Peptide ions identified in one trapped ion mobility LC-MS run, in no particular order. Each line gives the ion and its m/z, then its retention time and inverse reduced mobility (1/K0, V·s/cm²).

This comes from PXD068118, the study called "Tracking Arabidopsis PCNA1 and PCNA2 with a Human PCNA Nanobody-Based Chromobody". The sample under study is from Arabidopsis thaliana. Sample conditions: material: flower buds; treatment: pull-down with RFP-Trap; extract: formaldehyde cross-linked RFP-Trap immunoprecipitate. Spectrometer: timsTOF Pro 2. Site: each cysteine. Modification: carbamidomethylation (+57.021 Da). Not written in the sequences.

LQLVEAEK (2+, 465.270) RT 24.7 min; 1/K0 = 0.821
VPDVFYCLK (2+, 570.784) RT 54.2 min; 1/K0 = 0.883
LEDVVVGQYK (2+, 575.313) RT 28.9 min; 1/K0 = 0.899
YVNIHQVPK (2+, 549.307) RT 17.1 min; 1/K0 = 0.896
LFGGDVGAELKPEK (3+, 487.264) RT 37.7 min; 1/K0 = 0.807
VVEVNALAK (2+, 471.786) RT 25.2 min; 1/K0 = 0.830
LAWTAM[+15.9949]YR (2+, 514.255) RT 31.2 min; 1/K0 = 0.828
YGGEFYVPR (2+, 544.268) RT 34.6 min; 1/K0 = 0.851
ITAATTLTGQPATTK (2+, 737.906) RT 23.0 min; 1/K0 = 0.998
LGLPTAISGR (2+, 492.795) RT 41.1 min; 1/K0 = 0.827
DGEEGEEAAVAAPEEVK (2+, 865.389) RT 23.5 min; 1/K0 = 1.034
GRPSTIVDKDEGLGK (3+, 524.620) RT 15.0 min; 1/K0 = 0.840
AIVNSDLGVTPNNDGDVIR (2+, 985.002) RT 45.4 min; 1/K0 = 1.135
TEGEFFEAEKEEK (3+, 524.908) RT 22.8 min; 1/K0 = 0.838
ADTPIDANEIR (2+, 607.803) RT 24.9 min; 1/K0 = 0.912
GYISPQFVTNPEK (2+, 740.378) RT 40.9 min; 1/K0 = 1.036
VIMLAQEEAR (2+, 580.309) RT 29.7 min; 1/K0 = 0.886
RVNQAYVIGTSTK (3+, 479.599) RT 18.1 min; 1/K0 = 0.794
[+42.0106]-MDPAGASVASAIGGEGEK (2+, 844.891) RT 50.7 min; 1/K0 = 1.180
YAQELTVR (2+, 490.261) RT 19.9 min; 1/K0 = 0.824
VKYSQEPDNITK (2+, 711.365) RT 13.9 min; 1/K0 = 0.984
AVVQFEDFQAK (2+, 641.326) RT 43.0 min; 1/K0 = 0.933
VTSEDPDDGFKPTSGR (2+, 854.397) RT 15.7 min; 1/K0 = 1.051
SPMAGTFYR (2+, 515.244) RT 26.1 min; 1/K0 = 0.831
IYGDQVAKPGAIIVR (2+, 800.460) RT 36.1 min; 1/K0 = 1.032
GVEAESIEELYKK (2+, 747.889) RT 36.6 min; 1/K0 = 1.068
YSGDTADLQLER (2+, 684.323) RT 26.2 min; 1/K0 = 0.956
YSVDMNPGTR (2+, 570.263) RT 20.2 min; 1/K0 = 0.882
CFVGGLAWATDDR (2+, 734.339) RT 56.3 min; 1/K0 = 0.991
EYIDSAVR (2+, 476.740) RT 19.0 min; 1/K0 = 0.831
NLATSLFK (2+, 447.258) RT 47.5 min; 1/K0 = 0.805
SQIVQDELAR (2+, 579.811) RT 23.6 min; 1/K0 = 0.883
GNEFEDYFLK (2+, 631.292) RT 58.0 min; 1/K0 = 0.923
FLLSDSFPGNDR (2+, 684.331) RT 54.2 min; 1/K0 = 0.964
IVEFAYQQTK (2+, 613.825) RT 29.5 min; 1/K0 = 0.908
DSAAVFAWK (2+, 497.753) RT 45.2 min; 1/K0 = 0.856
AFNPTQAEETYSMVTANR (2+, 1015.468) RT 50.1 min; 1/K0 = 1.155
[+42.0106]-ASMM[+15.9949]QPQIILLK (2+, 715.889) RT 67.9 min; 1/K0 = 1.030
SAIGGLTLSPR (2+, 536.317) RT 40.6 min; 1/K0 = 0.905
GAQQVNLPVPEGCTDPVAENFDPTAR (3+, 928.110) RT 59.4 min; 1/K0 = 0.982
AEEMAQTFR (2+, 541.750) RT 19.9 min; 1/K0 = 0.861
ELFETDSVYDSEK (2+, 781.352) RT 38.0 min; 1/K0 = 1.028
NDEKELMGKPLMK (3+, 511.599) RT 23.1 min; 1/K0 = 0.842
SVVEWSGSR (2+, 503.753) RT 22.7 min; 1/K0 = 0.809
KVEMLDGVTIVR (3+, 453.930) RT 45.5 min; 1/K0 = 0.786
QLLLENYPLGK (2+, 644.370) RT 54.8 min; 1/K0 = 0.956